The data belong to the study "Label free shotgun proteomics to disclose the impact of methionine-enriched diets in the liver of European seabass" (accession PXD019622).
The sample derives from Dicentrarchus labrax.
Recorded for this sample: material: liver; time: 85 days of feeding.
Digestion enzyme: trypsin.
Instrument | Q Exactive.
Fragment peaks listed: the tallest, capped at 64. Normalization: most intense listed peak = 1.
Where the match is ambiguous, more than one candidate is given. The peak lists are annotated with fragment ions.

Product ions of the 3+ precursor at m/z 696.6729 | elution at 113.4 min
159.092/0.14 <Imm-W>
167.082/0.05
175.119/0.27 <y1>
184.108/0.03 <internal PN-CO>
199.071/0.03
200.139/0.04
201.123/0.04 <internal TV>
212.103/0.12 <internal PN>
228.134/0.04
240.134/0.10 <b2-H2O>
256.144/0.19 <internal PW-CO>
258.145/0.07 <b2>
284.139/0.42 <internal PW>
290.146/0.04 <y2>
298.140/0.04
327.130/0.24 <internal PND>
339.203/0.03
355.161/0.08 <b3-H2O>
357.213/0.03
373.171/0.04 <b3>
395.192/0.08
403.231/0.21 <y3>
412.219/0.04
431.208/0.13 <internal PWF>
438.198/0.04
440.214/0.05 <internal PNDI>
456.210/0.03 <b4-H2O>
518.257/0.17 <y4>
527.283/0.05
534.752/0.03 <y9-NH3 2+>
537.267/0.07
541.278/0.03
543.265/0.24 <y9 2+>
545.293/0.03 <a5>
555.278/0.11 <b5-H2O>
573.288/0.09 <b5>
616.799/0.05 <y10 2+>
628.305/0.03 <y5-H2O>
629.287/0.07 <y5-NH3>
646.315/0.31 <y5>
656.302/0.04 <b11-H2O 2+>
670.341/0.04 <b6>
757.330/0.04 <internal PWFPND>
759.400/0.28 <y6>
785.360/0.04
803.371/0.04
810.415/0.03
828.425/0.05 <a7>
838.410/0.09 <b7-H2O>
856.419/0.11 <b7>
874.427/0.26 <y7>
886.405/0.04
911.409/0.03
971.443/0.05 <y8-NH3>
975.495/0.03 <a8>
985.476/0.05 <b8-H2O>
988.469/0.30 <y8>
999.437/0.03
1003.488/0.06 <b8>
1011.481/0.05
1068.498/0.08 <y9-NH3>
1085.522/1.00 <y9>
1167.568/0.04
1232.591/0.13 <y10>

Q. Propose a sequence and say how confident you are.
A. EKDTVPWFPNDIQDLDR
Conf.: secure, 99%